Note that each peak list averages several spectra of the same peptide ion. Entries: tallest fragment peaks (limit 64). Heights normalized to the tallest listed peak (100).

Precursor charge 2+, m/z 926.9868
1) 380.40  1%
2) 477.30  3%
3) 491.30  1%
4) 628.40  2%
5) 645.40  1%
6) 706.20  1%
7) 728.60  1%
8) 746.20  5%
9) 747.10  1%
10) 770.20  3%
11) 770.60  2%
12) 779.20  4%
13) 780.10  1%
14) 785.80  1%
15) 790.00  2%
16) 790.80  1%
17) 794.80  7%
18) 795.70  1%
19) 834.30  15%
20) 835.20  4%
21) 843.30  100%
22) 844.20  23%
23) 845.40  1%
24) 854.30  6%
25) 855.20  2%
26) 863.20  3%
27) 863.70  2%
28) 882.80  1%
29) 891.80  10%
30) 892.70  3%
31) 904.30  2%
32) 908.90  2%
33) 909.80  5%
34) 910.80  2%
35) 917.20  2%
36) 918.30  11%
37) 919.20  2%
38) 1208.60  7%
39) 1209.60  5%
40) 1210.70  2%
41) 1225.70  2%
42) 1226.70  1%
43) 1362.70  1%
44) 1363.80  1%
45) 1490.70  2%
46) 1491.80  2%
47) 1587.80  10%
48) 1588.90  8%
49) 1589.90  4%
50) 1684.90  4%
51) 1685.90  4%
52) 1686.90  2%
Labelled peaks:
m/z 491.30: y4
m/z 746.20: y14^2
m/z 1587.80: y15 +P
m/z 794.80: y15^2
m/z 1684.90: y16 +P
m/z 843.30: y16^2
m/z 891.80: y17^2 +P
m/z 1225.70: b13
m/z 790.00: b16^2 +HSE
m/z 834.30: y16-H2O^2 or y16-NH3^2
m/z 918.30: p-H2O^2
m/z 1226.70: b13 isotope
m/z 1588.90: y15 isotope
m/z 1685.90: y16 isotope
Plausible peptides:
- APPPPGKPAAQNVHSEQK (0.99)
Modifications: none
Calculated monoisotopic mass: 1851.9591 Da
Intensity explained: 63%
Backbone bonds with an ion: 7 of 17
Protein: Protein cordon-bleu (Cobl, D3ZUI5)
Residues: 5-22
Residues whose order the peaks leave open: P5-V13, S15-E16, Q17-K18

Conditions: Sample source (organism): Rattus norvegicus. Which fragmentation method? CID. Fragment masses are of low resolution, good to about 0.5 m/z.